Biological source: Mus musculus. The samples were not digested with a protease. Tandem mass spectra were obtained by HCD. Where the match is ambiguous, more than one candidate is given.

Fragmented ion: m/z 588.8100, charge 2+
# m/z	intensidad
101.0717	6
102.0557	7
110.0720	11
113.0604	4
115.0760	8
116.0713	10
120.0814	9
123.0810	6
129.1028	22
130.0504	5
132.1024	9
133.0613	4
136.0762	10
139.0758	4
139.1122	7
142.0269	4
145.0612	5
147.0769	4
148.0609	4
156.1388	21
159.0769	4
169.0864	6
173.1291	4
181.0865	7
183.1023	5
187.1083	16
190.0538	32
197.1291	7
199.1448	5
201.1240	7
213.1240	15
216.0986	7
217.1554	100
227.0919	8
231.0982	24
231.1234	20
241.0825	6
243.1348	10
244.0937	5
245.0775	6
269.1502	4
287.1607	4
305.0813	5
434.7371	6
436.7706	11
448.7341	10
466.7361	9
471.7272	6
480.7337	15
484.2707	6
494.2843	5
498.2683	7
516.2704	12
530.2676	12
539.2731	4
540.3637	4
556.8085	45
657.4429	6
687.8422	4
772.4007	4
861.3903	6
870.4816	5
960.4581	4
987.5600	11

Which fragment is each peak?
- y2 +VV, 217.1554
- y6, 657.4429
- y8^2 +SQ, 436.7706
- y9 +D, 987.5600
- y9^2, 494.2843
- b1 +[Acetyl]-M[Oxidation], 190.0538
- b2 +D, 305.0813
- b7, 861.3903
- b8 +V, 960.4581
- b8^2, 480.7337
- b9^2 +V, 530.2676
- y2-H2O, 199.1448
- b2-CH4SO, 241.0825
- b8-H2O^2, 471.7272
- precursor-CH4SO^2, 556.8085
- immonium Q, 101.0717

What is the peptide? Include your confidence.
[Acetyl]-M[Oxidation]DSQGRKVVV [99%]

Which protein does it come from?
Actin-related protein 2 (Actr2, P61161), residues 1 to 10; number of other genes with the same peptide: 1.

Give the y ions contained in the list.
y2, y6, y8 and y9.

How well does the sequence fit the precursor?
The theoretical m/z is 588.8057, which gives an error of +7.3 ppm.

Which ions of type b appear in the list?
b1, b2, b7, b8 and b9.